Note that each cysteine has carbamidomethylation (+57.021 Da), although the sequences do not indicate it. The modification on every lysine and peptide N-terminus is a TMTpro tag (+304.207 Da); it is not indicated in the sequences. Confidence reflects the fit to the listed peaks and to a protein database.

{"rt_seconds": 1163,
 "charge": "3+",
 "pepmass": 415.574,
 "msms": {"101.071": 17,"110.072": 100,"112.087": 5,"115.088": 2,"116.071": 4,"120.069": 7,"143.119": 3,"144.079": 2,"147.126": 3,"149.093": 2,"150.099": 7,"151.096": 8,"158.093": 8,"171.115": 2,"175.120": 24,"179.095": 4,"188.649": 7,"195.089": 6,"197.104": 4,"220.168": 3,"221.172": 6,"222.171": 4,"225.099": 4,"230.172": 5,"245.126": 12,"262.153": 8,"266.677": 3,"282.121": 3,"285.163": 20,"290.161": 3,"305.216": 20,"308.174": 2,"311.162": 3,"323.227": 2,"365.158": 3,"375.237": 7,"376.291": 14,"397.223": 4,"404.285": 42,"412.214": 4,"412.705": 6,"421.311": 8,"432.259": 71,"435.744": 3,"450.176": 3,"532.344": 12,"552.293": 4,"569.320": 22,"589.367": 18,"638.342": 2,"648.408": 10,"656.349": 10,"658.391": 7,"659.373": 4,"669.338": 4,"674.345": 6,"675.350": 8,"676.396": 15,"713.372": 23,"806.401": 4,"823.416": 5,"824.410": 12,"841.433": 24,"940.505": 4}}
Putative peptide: VQGSHGLSR
Certainty: 99%
Calculated monoisotopic mass: 1243.6958 Da
Share of listed intensity explained: 82%
Bonds covered: 8 of 8
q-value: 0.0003
Organism: Mus musculus
Explained peaks: y1 +R (175.120), y2 +S (262.153), y3 +L (375.237), y4 +G (432.259), y5 +H (569.320), y5 2+ (285.163), y6 +S (656.349), y7 +G (713.372), y8 +Q (841.433), b1 +V (404.285), b2 +Q (532.344), b3 +G (589.367), b4 +S (676.396), b6 2+ +HG (435.744), y1-NH3 (158.093), y2-NH3 (245.126), y5-NH3 (552.293), y6-H2O (638.342), y8-H2O (823.416), y8-NH3 (824.410), y8-H2O 2+ (412.214), y8-NH3 2+ (412.705), b4-H2O (658.391), b4-NH3 (659.373), a1 (376.291), a4 (648.408), int. GL-CO (143.119), int. GL (171.115), int. HG (195.089), int. SH-CO (197.104), int. SH (225.099), int. GSH (282.121), int. HGL (308.174), imm Q (101.071), imm H (110.072), imm R-NH3 (112.087), intact tag (305.216)

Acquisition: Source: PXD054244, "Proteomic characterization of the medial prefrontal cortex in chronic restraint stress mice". The sample analysed here came from Mus musculus. Experimental condition: material: medial prefrontal cortex. Peptides were generated by digestion with trypsin. Run on Orbitrap Fusion Lumos.